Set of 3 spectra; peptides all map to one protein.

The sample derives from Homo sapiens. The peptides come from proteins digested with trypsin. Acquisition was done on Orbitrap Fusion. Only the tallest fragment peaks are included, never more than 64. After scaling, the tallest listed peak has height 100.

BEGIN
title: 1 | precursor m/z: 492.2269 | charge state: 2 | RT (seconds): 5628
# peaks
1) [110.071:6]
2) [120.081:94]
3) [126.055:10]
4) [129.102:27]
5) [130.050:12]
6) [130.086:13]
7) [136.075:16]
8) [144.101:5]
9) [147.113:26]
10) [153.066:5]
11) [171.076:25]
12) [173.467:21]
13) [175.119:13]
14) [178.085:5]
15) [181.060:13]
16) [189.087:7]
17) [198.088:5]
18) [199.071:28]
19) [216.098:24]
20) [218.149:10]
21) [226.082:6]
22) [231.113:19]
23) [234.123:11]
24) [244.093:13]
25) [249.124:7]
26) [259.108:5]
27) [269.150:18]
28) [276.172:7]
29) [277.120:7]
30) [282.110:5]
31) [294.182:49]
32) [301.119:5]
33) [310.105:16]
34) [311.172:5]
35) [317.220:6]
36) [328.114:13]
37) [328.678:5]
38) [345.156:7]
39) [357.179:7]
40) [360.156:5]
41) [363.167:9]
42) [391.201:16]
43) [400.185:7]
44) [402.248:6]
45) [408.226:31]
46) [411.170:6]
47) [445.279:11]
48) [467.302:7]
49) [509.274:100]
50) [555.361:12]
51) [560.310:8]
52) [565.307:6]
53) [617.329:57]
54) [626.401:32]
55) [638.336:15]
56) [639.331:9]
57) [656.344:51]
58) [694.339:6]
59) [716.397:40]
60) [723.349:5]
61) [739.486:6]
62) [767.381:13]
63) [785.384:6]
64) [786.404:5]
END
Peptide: [Gln->pyro-Glu]-QSEFTNFK, probability 99%
Assigned peaks:
y4: 509.27
imm F: 120.08
y5: 656.34
y2: 294.18
y3: 408.23
b2: 199.07
y1-H2O: 129.10
y1: 147.11
a2: 171.08
internal-TN: 216.10
internal-FT-H2O: 231.11
b3-H2O: 310.11
y3-NH3: 391.20
y5-H2O: 638.34
b3: 328.11
y1-NH3: 130.09
y6-H2O: 767.38
b2-H2O: 181.06
internal-FTN: 363.17
internal-EF: 277.12
internal-FT: 249.12
y2-H2O: 276.17
internal-FTN-H2O: 345.16
y6: 785.38
internal-EF-H2O: 259.11
y5²⁺: 328.68
internal-TN-H2O: 198.09

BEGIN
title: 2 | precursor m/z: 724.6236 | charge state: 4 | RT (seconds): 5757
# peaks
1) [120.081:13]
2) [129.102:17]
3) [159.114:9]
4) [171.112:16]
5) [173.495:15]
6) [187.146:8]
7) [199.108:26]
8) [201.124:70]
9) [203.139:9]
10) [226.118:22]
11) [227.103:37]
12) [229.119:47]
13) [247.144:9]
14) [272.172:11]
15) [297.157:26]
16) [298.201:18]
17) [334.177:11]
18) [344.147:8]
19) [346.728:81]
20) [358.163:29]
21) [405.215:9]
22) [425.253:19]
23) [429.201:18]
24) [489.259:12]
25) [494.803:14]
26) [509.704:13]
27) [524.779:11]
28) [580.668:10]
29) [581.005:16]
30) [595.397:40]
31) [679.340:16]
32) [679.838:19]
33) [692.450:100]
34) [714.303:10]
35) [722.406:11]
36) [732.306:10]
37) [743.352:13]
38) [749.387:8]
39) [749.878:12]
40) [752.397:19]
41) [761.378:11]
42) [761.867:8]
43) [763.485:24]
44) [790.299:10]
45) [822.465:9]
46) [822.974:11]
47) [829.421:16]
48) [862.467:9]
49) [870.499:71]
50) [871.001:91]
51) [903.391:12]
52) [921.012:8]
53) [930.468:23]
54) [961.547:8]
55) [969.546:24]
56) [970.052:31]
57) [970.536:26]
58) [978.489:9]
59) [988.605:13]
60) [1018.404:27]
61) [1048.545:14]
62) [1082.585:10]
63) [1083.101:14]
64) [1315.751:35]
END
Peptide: DLEASSEPEPTPGAAKPETPQAPPLLPR, probability 99%
Assigned peaks:
y6: 692.45
y17²⁺ 13C: 871.00
y6²⁺: 346.73
y17²⁺: 870.50
a2: 201.12
b2: 229.12
y5: 595.40
internal-EP: 227.10
y12: 1315.75
y19²⁺ 13C: 970.05
b3: 358.16
internal-PQA: 297.16
internal-PT: 199.11
y7: 763.49
y19²⁺: 969.55
internal-PQ: 226.12
internal-PGAAK: 425.25
y5²⁺: 298.20
b4: 429.20
internal-PT-CO: 171.11
y17³⁺ 13C: 581.01
y9²⁺: 494.80
y9: 988.61
y2: 272.17
y17³⁺: 580.67
b7-H2O: 714.30
y21²⁺: 1082.59
b7: 732.31
y18²⁺: 921.01

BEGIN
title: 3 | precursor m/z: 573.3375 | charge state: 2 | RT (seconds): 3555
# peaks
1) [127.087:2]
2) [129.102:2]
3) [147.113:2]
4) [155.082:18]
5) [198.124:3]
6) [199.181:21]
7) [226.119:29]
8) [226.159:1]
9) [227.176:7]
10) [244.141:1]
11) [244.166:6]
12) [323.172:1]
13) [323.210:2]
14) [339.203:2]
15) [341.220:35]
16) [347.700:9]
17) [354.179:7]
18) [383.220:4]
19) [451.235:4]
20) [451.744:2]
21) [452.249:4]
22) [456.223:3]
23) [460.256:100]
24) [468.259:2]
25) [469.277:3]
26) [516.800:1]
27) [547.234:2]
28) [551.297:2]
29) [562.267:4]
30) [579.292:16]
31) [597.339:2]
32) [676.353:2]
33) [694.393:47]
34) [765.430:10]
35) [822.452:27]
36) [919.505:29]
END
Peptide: LLPGAPQQPPK, probability 99%
Assigned peaks:
y9²⁺: 460.26
y6: 694.39
y3: 341.22
internal-PQ: 226.12
y9: 919.51
y8: 822.45
a2: 199.18
internal-PG: 155.08
internal-PGAPQQ: 579.29
y7: 765.43
y6²⁺: 347.70
internal-PQQ: 354.18
b2: 227.18
y2: 244.17
y7²⁺: 383.22
internal-PQQP: 451.24
y4-NH3: 452.25
internal-PQ-CO: 198.12
y4: 469.28
y3-H2O: 323.21
y1: 147.11
internal-LPGA: 339.20
internal-PG-CO: 127.09
y9-NH3²⁺: 451.74
y1-H2O: 129.10
y5: 597.34
y10²⁺: 516.80
internal-QPP: 323.17

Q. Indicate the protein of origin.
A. Synaptojanin-2 (SYNJ2, O15056).

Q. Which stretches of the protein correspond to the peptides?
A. QSEFTNFK (521-528), LLPGAPQQPPK (1144-1154), DLEASSEPEPTPGAAKPETPQAPPLLPR (1202-1229).

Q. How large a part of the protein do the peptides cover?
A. Covered: 47 of 1496 residues = 3%.